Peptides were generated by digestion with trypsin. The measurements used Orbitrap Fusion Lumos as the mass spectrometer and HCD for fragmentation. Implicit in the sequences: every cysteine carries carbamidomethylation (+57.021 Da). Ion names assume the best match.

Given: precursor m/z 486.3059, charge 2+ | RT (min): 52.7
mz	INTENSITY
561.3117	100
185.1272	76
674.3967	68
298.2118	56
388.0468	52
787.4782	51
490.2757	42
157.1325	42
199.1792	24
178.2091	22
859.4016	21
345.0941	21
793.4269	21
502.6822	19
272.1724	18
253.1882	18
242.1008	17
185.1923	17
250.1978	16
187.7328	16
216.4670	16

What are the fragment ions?
m/z 157.1325: a2
m/z 185.1272: b2
m/z 272.1724: y2
m/z 298.2118: b3
m/z 490.2757: y4
m/z 561.3117: y5
m/z 674.3967: y6
m/z 787.4782: y7

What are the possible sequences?
1. LALLAAFPR (prob. 99%)

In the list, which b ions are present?
b2 and b3.

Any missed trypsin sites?
None.

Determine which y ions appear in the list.
y2, y4, y5, y6 and y7.